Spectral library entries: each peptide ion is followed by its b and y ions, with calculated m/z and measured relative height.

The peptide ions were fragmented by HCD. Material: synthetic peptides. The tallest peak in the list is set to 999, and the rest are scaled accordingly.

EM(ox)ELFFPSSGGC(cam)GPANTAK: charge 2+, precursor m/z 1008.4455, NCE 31
147.113/82 "y1"
218.150/21 "y2"
277.085/233 "b2"
319.198/38 "y3"
406.128/272 "b3"
433.241/47 "y4"
519.212/151 "b4"
601.330/112 "y6"
602.275/80 "y13++"
658.352/136 "y7"
666.280/100 "b5"
675.809/32 "y14++"
749.343/125 "y15++"
813.349/30 "b6"
818.383/42 "y8"
875.404/57 "y9"
932.425/96 "y10"
1019.457/90 "y11"
1106.490/89 "y12"
1203.542/999 "y13"
1350.611/297 "y14"
1497.679/123 "y15"
1610.763/23 "y16"

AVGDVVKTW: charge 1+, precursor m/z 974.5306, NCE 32
171.113/193 "b2"
205.097/36 "y1"
228.134/35 "b3"
306.145/240 "y2"
343.161/962 "b4"
434.240/578 "y3"
442.230/999 "b5"
533.308/195 "y4"
541.298/288 "b6"
669.393/125 "b7"
770.441/532 "b8"

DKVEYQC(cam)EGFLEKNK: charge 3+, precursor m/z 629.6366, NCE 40
147.113/351 "y1"
244.129/909 "b2"
261.156/999 "y2"
316.192/73 "y5++"
343.198/545 "b3"
389.251/730 "y3"
472.240/423 "b4"
518.293/639 "y4"
631.377/471 "y5"
635.304/318 "b5"
763.362/156 "b6"
778.446/190 "y6"
835.467/504 "y7"
923.393/49 "b7"
964.510/154 "y8"
1124.541/242 "y9"

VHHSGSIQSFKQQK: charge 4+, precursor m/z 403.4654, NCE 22
147.113/36 "y1"
187.600/25 "b3++"
231.116/25 "b4++"
237.135/36 "b2"
259.627/38 "b5++"
266.166/10 "y4++"
275.171/8 "y2"
282.812/10 "b8+++"
336.194/4 "y8+++"
339.700/16 "y5++"
359.685/44 "b7++"
365.205/9 "y9+++"
374.194/127 "b3"
383.216/36 "y6++"
403.230/60 "y3"
413.223/60 "y11+++"
423.714/72 "b8++"
446.230/13 "b12+++"
447.246/72 "y7++"
458.909/110 "y12+++"
467.230/42 "b9++"
488.916/17 "b13+++"
503.788/60 "y8++"
504.595/999 "y13+++"
518.247/10 "b5"
531.325/52 "y4"
540.765/9 "b10++"
547.304/123 "y9++"
575.814/106 "y10++"
604.812/11 "b11++"
605.279/37 "b6"
619.330/97 "y11++"
668.841/13 "b12++"
678.393/21 "y5"
687.860/42 "y12++"
718.363/22 "b7"
765.425/44 "y6"
893.484/9 "y7"